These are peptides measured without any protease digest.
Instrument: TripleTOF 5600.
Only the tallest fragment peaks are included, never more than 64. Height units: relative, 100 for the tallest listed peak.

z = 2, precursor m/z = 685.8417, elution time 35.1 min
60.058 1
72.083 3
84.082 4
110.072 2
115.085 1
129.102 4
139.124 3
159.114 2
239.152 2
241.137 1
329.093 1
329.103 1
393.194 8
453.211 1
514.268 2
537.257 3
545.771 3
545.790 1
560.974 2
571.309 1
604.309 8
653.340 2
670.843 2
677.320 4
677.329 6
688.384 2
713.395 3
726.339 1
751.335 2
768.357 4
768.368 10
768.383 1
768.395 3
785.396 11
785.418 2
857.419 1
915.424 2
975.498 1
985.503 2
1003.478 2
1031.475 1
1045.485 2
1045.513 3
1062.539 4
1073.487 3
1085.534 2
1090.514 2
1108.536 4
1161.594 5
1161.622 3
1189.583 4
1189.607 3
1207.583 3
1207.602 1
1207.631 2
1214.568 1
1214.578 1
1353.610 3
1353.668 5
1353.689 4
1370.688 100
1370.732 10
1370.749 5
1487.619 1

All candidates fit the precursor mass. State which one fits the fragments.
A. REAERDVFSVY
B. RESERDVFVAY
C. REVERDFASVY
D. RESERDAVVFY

Candidate C: REVERDFASVY.

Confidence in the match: very strong, 99%
Fragment ions: 72.083 imm V, 393.194 b6++, 514.268 b4, 537.257 b9-NH3++, 545.771 b9++, 653.340 b5-NH3, 677.329 p-NH3++, 768.368 b6-NH3, 785.396 b6, 857.419 y7, 915.424 b7-NH3, 985.503 b8-H2O, 1003.478 b8, 1062.539 a9, 1073.487 b9-NH3, 1085.534 y9, 1090.514 b9, 1189.607 b10, 1214.568 y10